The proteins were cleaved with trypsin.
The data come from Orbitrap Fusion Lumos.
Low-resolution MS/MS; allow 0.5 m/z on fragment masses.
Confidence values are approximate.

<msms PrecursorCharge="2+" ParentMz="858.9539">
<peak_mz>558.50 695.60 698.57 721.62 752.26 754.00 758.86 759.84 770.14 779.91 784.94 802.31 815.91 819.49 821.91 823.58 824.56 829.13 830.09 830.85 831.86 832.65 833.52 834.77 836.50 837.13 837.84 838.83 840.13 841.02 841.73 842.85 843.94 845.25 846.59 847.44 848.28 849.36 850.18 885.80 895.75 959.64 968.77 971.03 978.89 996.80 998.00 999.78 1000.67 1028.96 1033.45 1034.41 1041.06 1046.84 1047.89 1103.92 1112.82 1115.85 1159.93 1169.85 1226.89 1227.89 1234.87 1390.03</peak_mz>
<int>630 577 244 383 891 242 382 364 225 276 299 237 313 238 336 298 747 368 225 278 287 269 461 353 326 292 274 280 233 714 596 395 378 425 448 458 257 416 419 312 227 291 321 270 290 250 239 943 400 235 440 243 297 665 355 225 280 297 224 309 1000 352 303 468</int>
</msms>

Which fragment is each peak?
558.50 = y5, 721.62 = y6 +Y, 999.78 = y8 +FM, 1112.82 = y9 +I, 1169.85 = y10 +G, 1226.89 = y11 +G, 1390.03 = y12 +Y, 695.60 = y12++, 752.26 = y13++ +L, 996.80 = b9, 1159.93 = b10 +Y, 850.18 = precursor-H2O++, 1000.67 = y8 13C, 1227.89 = y11 13C

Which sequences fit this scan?
TLLYGGIFMYPADKK, 0.99

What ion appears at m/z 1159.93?
m/z 1159.93 is assigned as b10, that is, the first 10 residues (TLLYGGIFMY), charge 1+.

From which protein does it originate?
Fructose-1,6-bisphosphatase, cytosolic (SELMODRAFT_232133, D8RRD1), residues 258 to 272; it is shared, with other genes numbering 4.

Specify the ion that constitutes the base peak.
For m/z 1226.89, the assignment is y11: the last 11 residues (GGIFMYPADKK), charge 1+.